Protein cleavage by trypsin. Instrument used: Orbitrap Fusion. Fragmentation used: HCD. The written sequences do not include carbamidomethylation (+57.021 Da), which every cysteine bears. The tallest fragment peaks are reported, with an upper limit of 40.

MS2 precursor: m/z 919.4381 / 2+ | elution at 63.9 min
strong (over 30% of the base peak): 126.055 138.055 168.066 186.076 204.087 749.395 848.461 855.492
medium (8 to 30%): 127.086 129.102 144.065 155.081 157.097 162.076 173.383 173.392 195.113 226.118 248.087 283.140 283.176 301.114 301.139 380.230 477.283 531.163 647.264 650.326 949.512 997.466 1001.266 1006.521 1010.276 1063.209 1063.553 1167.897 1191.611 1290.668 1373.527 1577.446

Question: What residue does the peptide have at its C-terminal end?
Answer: That is aspartate (D).

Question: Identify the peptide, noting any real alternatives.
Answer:
* VNHEGLVVTGGQVGNEND: very high

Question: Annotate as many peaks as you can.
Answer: {"248.087": "y2", "301.114": "int. GNE", "531.163": "y5-NH3", "647.264": "y6", "650.326": "b6", "749.395": "b7", "848.461": "b8", "949.512": "b9", "1006.521": "b10", "1063.553": "b11", "1191.611": "b12", "1290.668": "b13"}

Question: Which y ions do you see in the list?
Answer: y2 and y6.

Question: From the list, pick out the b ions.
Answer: b6, b7, b8, b9, b10, b11, b12 and b13.